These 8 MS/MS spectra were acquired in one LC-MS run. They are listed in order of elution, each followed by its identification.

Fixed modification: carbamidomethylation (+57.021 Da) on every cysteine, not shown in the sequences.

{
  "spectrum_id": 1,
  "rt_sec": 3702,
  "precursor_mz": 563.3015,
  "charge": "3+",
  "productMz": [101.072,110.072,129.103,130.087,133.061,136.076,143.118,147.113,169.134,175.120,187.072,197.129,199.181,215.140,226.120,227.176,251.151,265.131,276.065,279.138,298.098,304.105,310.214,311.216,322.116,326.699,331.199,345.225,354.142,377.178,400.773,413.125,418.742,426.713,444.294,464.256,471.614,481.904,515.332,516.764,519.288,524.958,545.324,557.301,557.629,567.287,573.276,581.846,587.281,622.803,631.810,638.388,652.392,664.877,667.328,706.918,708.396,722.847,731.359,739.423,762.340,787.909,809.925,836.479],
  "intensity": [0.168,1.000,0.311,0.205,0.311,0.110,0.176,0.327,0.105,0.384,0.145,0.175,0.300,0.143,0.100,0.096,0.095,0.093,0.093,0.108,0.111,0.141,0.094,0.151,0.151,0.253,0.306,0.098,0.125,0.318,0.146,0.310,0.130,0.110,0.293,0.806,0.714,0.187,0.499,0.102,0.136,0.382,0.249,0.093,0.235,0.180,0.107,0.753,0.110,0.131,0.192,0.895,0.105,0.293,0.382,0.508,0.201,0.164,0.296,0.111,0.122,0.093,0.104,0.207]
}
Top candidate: DCHLARVPSHAVVAR
Confidence in the match: very strong, 99%
Peak labels: 175.120 = y1 | 345.225 = y3 | 444.294 = y4 | 515.332 = y5 | 652.392 = y6 | 326.699 = y6++ | 739.423 = y7 | 836.479 = y8 | 418.742 = y8++ | 581.846 = y11++ | 638.388 = y12++ | 706.918 = y13++ | 471.614 = y13+++ | 524.958 = y14+++ | 276.065 = b2 | 413.125 = b3 | 377.178 = b6++ | 426.713 = b7++ | 587.281 = b10++ | 622.803 = b11++ | 557.301 = parent-H2O+++ | 557.629 = parent-NH3+++ | 169.134 = internal VP-CO | 197.129 = internal VP | 251.151 = internal HL | 298.098 = internal CH | 110.072 = imm(H)

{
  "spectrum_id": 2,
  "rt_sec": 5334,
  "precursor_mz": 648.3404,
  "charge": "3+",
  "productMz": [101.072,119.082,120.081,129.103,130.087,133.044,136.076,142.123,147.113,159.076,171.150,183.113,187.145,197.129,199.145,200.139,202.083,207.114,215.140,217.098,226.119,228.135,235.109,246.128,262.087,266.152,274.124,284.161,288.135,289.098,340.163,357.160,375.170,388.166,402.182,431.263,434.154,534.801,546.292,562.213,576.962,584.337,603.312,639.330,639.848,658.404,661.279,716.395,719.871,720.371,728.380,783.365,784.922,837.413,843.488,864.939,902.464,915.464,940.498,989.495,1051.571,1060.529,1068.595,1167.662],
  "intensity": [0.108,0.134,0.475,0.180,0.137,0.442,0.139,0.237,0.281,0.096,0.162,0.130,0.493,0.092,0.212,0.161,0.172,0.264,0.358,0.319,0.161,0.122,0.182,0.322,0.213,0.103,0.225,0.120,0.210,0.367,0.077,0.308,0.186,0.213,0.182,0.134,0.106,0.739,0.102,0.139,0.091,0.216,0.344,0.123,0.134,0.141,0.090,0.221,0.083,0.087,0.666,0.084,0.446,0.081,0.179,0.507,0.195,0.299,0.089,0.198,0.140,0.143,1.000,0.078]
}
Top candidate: ITCLCQVPQNAANRGLK
Confidence in the match: very strong, 99%
Peak labels: 147.113 = y1 | 658.404 = y6 | 843.488 = y8 | 1068.595 = y10 | 534.801 = y10++ | 1167.662 = y11 | 584.337 = y11++ | 728.380 = y13++ | 784.922 = y14++ | 864.939 = y15++ | 576.962 = y15+++ | 915.464 = y16++ | 215.140 = b2 | 375.170 = b3 | 129.103 = y1-H2O | 130.087 = y1-NH3 | 1051.571 = y10-NH3 | 639.848 = y12-NH3++ | 719.871 = y13-NH3++ | 197.129 = b2-H2O | 357.160 = b3-H2O | 187.145 = a2 | 200.139 = internal QV-CO | 226.119 = internal PQ | 228.135 = internal QV | 246.128 = internal CL-CO | 262.087 = internal TC | 274.124 = internal CL | 289.098 = internal CQ | 340.163 = internal PQN | 388.166 = internal CQV | 402.182 = internal LCQ | 434.154 = internal CLC | 562.213 = internal CLCQ | 101.072 = imm(Q) | 133.044 = imm(C(cam)) | 720.371 = y13-NH3++ isotope

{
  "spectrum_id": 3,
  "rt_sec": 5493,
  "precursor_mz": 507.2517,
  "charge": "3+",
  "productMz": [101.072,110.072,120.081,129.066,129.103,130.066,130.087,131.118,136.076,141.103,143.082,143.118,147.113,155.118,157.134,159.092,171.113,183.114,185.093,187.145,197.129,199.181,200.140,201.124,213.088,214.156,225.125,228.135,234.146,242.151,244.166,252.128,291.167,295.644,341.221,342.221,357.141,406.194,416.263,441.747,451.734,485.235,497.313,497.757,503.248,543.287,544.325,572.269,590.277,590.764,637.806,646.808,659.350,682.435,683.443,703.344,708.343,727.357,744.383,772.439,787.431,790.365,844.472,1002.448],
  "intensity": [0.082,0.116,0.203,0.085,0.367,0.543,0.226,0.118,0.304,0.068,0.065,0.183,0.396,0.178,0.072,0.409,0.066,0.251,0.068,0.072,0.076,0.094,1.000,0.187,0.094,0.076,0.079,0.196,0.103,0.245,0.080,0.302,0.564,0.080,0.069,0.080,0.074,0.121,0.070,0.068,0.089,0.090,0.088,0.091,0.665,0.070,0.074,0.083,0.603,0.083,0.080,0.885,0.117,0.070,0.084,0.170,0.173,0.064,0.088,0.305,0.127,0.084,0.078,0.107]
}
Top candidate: NLLRCSWSPDGSK
Confidence in the match: very strong, 99%
Peak labels: 147.113 = y1 | 234.146 = y2 | 291.167 = y3 | 406.194 = y4 | 503.248 = y5 | 252.128 = y5++ | 590.277 = y6 | 295.644 = y6++ | 646.808 = y11++ | 703.344 = y12++ | 228.135 = b2 | 341.221 = b3 | 744.383 = b6 | 129.103 = y1-H2O | 130.087 = y1-NH3 | 485.235 = y5-H2O | 572.269 = y6-H2O | 637.806 = y11-H2O++ | 727.357 = b6-NH3 | 200.140 = a2 | 185.093 = internal SP | 213.088 = internal PD | 357.141 = internal SPDG | 159.092 = imm(W)

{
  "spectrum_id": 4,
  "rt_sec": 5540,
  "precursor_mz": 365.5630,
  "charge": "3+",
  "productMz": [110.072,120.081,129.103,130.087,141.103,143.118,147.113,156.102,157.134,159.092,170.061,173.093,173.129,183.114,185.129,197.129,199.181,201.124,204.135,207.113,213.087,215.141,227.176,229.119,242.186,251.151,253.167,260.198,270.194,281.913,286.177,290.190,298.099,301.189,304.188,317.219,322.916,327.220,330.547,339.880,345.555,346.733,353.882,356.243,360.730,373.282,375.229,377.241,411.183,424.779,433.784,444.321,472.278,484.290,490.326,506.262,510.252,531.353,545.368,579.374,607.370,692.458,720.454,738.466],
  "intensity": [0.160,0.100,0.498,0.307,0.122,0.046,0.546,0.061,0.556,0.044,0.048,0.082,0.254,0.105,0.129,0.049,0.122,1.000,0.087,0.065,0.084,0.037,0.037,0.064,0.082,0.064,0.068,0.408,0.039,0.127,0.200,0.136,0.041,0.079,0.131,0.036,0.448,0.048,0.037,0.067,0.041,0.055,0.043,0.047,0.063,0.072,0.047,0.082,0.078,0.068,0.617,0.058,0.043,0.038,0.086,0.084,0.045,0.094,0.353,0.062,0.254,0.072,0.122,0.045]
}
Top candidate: DLLRLSHLK
Confidence in the match: very strong, 99%
Peak labels: 147.113 = y1 | 260.198 = y2 | 484.290 = y4 | 377.241 = y6++ | 433.784 = y7++ | 490.326 = y8++ | 327.220 = y8+++ | 229.119 = b2 | 129.103 = y1-H2O | 130.087 = y1-NH3 | 242.186 = y2-H2O | 424.779 = y7-H2O++ | 201.124 = a2 | 110.072 = imm(H)

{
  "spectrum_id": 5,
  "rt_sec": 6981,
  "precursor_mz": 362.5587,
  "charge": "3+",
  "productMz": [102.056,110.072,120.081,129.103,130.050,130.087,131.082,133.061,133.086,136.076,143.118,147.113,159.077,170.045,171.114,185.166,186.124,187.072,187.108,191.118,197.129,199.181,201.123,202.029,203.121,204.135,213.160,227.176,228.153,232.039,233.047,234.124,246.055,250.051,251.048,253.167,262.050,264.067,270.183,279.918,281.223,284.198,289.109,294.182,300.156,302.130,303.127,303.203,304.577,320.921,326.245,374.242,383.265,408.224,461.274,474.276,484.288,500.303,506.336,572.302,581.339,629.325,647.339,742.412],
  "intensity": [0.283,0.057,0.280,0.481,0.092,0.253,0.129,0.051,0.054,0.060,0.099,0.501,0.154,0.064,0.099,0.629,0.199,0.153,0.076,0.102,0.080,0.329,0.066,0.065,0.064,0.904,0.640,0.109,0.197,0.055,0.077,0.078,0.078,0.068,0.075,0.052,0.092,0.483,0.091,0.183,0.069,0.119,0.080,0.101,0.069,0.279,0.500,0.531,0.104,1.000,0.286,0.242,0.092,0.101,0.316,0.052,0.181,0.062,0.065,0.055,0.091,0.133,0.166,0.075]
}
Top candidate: LVLLGESAVGK
Confidence in the match: very strong, 99%
Peak labels: 147.113 = y1 | 204.135 = y2 | 303.203 = y3 | 374.242 = y4 | 461.274 = y5 | 647.339 = y7 | 213.160 = b2 | 326.245 = b3 | 129.103 = y1-H2O | 130.087 = y1-NH3 | 186.124 = y2-H2O | 187.108 = y2-NH3 | 572.302 = y6-H2O | 629.325 = y7-H2O | 742.412 = y8-H2O | 185.166 = a2 | 284.198 = internal LLG | 300.156 = internal LGE | 383.265 = internal VLLG | 102.056 = imm(E)

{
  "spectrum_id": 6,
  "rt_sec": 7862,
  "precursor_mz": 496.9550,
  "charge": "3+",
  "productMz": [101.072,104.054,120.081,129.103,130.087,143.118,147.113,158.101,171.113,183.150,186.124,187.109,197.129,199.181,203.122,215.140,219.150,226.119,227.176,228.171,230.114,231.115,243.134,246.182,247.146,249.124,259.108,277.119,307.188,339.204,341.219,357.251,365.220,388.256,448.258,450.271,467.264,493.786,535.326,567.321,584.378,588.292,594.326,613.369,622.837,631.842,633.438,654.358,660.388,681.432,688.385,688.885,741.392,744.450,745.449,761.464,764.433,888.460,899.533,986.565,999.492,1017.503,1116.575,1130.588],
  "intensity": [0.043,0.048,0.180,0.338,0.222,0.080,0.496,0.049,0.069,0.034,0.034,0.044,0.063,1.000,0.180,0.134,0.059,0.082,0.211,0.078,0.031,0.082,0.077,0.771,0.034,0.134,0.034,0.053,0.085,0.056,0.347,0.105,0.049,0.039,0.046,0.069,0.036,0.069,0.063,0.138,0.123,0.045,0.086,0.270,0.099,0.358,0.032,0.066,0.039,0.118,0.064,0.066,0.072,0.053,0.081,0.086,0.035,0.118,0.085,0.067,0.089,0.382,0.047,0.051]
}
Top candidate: LIEFSPLRATDVK
Confidence in the match: very strong, 99%
Peak labels: 147.113 = y1 | 246.182 = y2 | 899.533 = y8 | 450.271 = y8++ | 986.565 = y9 | 493.786 = y9++ | 567.321 = y10++ | 631.842 = y11++ | 688.385 = y12++ | 227.176 = b2 | 129.103 = y1-H2O | 130.087 = y1-NH3 | 228.171 = y2-H2O | 622.837 = y11-H2O++ | 199.181 = a2 | 215.140 = internal IE-CO | 243.134 = internal IE | 249.124 = internal EF-CO | 259.108 = internal EF-H2O | 277.119 = internal EF | 654.358 = internal PLRATD | 120.081 = imm(F) | 688.885 = y12++ isotope

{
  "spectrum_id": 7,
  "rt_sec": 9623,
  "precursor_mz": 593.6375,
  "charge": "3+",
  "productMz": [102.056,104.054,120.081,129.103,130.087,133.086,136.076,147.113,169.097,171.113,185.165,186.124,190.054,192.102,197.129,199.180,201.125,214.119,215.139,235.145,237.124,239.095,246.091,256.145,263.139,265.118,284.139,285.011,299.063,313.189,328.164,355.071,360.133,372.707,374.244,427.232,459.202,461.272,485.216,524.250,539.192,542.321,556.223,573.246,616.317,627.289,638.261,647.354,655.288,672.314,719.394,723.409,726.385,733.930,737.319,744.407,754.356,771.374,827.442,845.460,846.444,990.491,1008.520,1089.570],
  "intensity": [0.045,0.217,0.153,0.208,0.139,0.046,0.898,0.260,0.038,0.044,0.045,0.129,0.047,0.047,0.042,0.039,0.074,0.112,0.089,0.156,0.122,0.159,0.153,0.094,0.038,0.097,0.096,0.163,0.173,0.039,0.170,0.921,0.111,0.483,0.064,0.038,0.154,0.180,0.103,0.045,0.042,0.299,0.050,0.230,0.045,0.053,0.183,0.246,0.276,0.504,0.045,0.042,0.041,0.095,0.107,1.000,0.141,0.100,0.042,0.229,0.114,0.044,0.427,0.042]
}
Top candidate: MNNVNVVYTPWSNLK
Confidence in the match: very strong, 99%
Peak labels: 147.113 = y1 | 374.244 = y3 | 461.272 = y4 | 647.354 = y5 | 744.407 = y6 | 372.707 = y6++ | 845.460 = y7 | 1008.520 = y8 | 246.091 = b2 | 360.133 = b3 | 459.202 = b4 | 573.246 = b5 | 672.314 = b6 | 771.374 = b7 | 129.103 = y1-H2O | 130.087 = y1-NH3 | 726.385 = y6-H2O | 827.442 = y7-H2O | 1089.570 = y9-H2O | 556.223 = b5-NH3 | 655.288 = b6-NH3 | 754.356 = b7-NH3 | 186.124 = internal NV-CO | 214.119 = internal NV | 235.145 = internal VY-CO | 237.124 = internal YT-CO | 256.145 = internal PW-CO | 263.139 = internal VY | 265.118 = internal YT | 284.139 = internal PW | 313.189 = internal VNV | 328.164 = internal NNV | 427.232 = internal NVNV | 485.216 = internal PWSN | 104.054 = imm(M) | 136.076 = imm(Y)

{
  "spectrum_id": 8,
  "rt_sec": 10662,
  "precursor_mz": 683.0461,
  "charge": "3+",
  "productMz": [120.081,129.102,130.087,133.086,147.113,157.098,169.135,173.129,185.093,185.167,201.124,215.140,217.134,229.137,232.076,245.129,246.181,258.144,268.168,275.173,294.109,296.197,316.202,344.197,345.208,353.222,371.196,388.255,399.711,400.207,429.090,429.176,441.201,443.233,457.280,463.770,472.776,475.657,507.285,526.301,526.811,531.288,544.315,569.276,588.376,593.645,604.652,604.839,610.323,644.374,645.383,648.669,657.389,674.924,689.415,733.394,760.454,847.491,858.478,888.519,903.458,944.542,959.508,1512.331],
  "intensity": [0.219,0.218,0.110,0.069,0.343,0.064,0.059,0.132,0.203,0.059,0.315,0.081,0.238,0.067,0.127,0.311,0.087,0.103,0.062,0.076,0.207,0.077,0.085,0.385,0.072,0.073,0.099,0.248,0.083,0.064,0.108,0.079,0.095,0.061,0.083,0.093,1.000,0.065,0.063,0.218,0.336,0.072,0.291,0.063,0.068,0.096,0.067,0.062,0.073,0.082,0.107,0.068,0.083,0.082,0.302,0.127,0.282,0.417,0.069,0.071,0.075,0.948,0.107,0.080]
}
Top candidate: LSPFVLSAGSGSPSATSILQK
Confidence in the match: very strong, 99%
Peak labels: 147.113 = y1 | 275.173 = y2 | 388.255 = y3 | 588.376 = y5 | 689.415 = y6 | 345.208 = y6++ | 760.454 = y7 | 847.491 = y8 | 944.542 = y9 | 472.776 = y9++ | 201.124 = b2 | 544.315 = b5 | 657.389 = b6 | 959.508 = b10 | 129.102 = y1-H2O | 130.087 = y1-NH3 | 258.144 = y2-NH3 | 463.770 = y9-H2O++ | 507.285 = y10-H2O++ | 526.301 = b5-H2O | 173.129 = a2 | 157.098 = internal SP-CO | 185.093 = internal SP | 217.134 = internal PF-CO | 245.129 = internal PF | 344.197 = internal PFV | 457.280 = internal PFVL | 120.081 = imm(F)

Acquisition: Source organism: Homo sapiens. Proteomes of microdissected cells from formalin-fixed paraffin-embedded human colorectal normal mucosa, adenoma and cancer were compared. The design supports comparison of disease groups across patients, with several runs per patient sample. Experimental condition: material: colorectal tissue, microdissected cells (FFPE); clinical group: cancer. Proteolysis: trypsin. Fragmentation was done with HCD.